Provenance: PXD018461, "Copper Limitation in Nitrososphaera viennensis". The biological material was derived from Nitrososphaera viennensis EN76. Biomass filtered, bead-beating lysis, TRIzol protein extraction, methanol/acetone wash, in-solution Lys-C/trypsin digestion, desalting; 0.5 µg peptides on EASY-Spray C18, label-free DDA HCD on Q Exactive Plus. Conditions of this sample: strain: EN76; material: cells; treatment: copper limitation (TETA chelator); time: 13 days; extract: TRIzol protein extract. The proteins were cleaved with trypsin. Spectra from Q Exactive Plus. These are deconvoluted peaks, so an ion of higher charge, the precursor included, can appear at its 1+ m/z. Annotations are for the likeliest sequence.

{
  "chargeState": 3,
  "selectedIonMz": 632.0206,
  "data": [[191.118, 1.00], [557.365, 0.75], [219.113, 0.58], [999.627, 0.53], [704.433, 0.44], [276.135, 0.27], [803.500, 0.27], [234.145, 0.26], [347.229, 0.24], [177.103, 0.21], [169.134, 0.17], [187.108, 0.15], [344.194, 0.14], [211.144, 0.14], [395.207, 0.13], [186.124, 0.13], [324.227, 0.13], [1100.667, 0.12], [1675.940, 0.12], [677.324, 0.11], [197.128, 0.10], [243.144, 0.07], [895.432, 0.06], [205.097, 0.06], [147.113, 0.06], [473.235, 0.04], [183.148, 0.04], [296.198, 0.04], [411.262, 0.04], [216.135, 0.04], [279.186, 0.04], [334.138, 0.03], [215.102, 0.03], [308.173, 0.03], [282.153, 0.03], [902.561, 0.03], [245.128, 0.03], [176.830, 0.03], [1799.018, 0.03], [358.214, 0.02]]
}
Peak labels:
mz,ion
147.11,y1
234.15,y2
347.23,y3
557.37,y5
279.19,y5++
704.43,y6
803.50,y7
902.56,y8
999.63,y9
1100.67,y10
1675.94,y16
219.11,b2
276.14,b3
895.43,b9
216.14,y2-H2O
191.12,a2
169.13,int(PV-CO)
177.10,int(GF-CO)
183.15,int(PL-CO)
186.12,int(GK)
197.13,int(PV)
205.10,int(GF)
211.14,int(PL)
243.14,int(GGK)
245.13,int(FP)
296.20,int(PVV)
324.23,int(PLL)
334.14,int(GFE)
344.19,int(VFP)
358.21,int(FPL)
411.26,int(PLLS)
Suggested sequence: FAGFEGGKTPVVFPLLSK - 0.99
Modified residues: none
Calculated mass: 1893.0400 Da
Mass error: -0.0 ppm
Taxon: Nitrososphaera viennensis
Measured neutral mass: 1893.040 Da